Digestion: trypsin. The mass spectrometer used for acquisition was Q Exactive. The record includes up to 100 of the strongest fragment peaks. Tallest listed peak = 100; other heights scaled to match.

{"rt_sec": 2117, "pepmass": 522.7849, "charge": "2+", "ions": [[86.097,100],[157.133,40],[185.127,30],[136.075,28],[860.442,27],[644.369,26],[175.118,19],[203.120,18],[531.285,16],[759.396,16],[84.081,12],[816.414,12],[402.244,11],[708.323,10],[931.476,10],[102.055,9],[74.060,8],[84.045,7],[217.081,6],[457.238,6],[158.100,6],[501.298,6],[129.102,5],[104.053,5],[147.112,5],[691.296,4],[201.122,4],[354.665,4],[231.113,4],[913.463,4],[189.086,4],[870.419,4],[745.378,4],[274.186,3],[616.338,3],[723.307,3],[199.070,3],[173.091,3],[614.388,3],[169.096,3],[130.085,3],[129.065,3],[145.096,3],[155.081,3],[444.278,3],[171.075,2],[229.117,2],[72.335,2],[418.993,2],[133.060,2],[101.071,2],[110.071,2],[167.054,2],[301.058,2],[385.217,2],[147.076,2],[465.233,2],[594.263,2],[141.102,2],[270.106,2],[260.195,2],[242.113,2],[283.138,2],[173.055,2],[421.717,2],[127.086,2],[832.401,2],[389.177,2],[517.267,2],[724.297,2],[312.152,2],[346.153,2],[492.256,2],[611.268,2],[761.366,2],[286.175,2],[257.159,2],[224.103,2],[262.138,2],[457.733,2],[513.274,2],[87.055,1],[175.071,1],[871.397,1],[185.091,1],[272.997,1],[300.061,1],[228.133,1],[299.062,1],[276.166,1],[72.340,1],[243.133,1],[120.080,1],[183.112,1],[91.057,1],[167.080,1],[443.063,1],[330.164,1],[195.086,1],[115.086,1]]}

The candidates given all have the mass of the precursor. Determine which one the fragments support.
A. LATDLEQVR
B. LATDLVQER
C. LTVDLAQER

Answer: A

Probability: 0.99
Ions assigned: immonium T = 74.060 | immonium E-H2O = 84.045 | immonium L/I = 86.097 | immonium Q = 101.071 | immonium E = 102.055 | internal-AT-CO = 145.096 | internal-AT-H2O = 155.081 | a2 = 157.133 | internal-AT = 173.091 | y1 = 175.118 | b2 = 185.127 | internal-TD-CO = 189.086 | internal-TD-H2O = 199.070 | internal-DL-CO = 201.122 | internal-TD = 217.081 | internal-QV = 228.133 | internal-DL = 229.117 | internal-LE = 243.133 | y2-NH3 = 257.159 | y2 = 274.186 | b3 = 286.175 | internal-TDL-H2O = 312.152 | internal-TDL = 330.164 | y3-NH3 = 385.217 | y3 = 402.244 | y7-H2O^2 = 421.717 | y8-H2O^2 = 457.238 | y8-NH3^2 = 457.733 | y4-H2O = 513.274 | y4 = 531.285 | y5 = 644.369 | y6 = 759.396 | y7 = 860.442 | y8-H2O = 913.463 | y8 = 931.476